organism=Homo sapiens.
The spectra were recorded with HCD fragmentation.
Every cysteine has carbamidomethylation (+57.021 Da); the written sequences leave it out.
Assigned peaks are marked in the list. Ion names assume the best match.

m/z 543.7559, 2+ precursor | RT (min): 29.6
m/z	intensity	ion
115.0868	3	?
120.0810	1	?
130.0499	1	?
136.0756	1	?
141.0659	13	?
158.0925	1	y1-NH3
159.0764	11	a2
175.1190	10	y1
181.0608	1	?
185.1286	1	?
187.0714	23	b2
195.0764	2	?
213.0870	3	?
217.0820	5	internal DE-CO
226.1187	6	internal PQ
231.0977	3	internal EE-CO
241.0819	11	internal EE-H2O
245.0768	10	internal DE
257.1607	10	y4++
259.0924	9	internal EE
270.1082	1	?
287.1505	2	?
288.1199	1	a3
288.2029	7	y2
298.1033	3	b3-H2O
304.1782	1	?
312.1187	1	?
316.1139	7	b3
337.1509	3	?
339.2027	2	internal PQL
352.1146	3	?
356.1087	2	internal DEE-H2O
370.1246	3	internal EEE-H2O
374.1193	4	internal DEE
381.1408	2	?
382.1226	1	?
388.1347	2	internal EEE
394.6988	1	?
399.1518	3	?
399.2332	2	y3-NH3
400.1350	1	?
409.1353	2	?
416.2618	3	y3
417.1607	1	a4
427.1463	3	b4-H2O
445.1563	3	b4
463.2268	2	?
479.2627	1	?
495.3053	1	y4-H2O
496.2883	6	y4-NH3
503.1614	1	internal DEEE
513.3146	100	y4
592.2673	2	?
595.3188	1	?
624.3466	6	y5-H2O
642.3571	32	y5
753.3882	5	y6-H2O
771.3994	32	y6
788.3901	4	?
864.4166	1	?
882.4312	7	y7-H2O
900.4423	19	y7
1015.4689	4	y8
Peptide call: ADEEEPQLR
Estimated confidence: almost certain, 99%
Chemical formula: C44H71N13O19
Calculated mass: 1085.4989 Da
Error: -1.5 ppm
Intensity explained: 86%
Cleavages seen: 8 of 8
Protein match: Thiamine-triphosphatase (THTPA, Q9BU02)
Protein positions: 135-143
Residues whose order the peaks leave open: none